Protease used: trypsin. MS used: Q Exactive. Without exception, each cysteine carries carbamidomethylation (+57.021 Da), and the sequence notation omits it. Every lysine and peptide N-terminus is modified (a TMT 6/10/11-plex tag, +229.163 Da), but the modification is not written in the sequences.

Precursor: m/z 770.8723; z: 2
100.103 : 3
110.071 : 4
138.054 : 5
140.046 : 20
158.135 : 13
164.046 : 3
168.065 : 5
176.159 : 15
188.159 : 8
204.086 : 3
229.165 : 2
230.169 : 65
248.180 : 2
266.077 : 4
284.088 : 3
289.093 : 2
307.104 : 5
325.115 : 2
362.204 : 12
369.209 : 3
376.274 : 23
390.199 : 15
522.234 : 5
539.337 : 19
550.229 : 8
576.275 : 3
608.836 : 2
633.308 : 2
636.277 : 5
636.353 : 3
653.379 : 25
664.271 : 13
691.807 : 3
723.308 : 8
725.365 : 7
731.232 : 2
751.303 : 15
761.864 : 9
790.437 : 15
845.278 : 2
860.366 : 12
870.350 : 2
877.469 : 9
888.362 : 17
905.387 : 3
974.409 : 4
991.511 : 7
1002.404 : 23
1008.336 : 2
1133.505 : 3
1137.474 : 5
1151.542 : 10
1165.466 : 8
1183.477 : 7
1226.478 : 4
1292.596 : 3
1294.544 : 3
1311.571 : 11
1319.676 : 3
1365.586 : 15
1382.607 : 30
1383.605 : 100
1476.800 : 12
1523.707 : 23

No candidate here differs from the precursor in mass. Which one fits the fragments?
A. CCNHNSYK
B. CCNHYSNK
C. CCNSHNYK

Choice C, CCNSHNYK.

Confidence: 0.99
Matched peaks:
y_1 376.274
y_2 539.337
y_3 653.379
y_4 790.437
y_5 877.469
y_6 991.511
y_7 1151.542
y_7++ 576.275
b_1 390.199
b_2 550.229
b_3 664.271
b_4 751.303
b_5 888.362
b_6 1002.404
b_7 1165.466
y_3-NH3 636.353
b_5-H2O 870.350
a_1 362.204
a_2 522.234
a_3 636.277
a_4 723.308
a_5 860.366
a_6 974.409
a_7 1137.474
p-H2O++ 761.864
imm H 110.071
intact tag 230.169